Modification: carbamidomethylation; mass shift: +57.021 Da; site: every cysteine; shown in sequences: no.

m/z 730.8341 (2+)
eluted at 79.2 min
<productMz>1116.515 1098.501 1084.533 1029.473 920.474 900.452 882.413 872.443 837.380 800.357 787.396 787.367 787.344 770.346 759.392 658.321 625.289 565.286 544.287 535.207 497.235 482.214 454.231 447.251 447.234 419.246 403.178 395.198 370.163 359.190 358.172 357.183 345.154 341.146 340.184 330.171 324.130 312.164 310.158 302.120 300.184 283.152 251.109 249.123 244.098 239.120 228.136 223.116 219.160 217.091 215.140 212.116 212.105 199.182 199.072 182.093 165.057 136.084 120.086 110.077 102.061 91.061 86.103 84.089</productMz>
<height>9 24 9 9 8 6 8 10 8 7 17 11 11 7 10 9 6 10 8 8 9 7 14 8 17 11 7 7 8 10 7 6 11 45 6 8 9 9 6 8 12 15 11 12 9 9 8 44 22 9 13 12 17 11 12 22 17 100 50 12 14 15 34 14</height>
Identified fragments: 345.154 y2; 447.234 b4; 544.287 b5; 658.321 b6; 770.346 b7-NH3; 787.367 b7; 882.413 b8-H2O; 900.452 b8; 1029.473 b9; 1098.501 b10-H2O; 1116.515 b10
Proposed peptide: KGNFPNELESYY (probable)
Modified residues: none | Molecular formula: C67H93N15O22 | Theoretical neutral mass: 1459.6620 Da | Error: -5.7 ppm | Bond coverage: 7 of 11 | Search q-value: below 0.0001 | Protein: 3-methyl-2-oxobutanoate hydroxymethyltransferase (panB, A0A7Z6STP0) | Location: 259-270 | Organism: Helicobacter pylori | Measured neutral mass: 1459.654 Da

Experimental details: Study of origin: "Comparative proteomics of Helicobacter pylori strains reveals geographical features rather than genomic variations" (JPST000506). The digest was prepared with trypsin.